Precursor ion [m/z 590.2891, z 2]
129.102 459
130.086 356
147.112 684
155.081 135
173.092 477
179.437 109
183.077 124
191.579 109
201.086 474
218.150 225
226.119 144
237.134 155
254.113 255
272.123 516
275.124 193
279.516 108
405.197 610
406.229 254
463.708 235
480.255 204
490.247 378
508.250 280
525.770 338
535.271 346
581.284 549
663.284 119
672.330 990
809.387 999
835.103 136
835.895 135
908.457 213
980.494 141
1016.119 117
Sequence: EAAVHHETSAK - confident, 99%
Modifications: none
Chemical formula: C49H78N16O18
Error: -3.7 ppm
Explained intensity: 86%
Cleavages seen: 9 of 10
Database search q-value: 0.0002
Observed mass: 1178.564 Da
Residues the ladder does not order: T8-S9
Assignments: 147.112 y1+; 218.150 y2+; 406.229 y4+; 535.271 y5+; 672.330 y6+; 809.387 y7+; 405.197 y7++; 908.457 y8+; 490.247 y9++; 525.770 y10++; 201.086 b2+; 272.123 b3+; 508.250 b5+; 129.102 y1-H2O+; 130.086 y1-NH3+; 183.077 b2-H2O+; 254.113 b3-H2O+; 173.092 a2+; 480.255 a5+; 581.284 p-H2O++; 237.134 internal VH; 275.124 internal HH

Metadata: The sample comes from Marchantia polymorpha. enzyme=trypsin. Spectra were acquired by HCD fragmentation; the instrument was Orbitrap Exploris 480.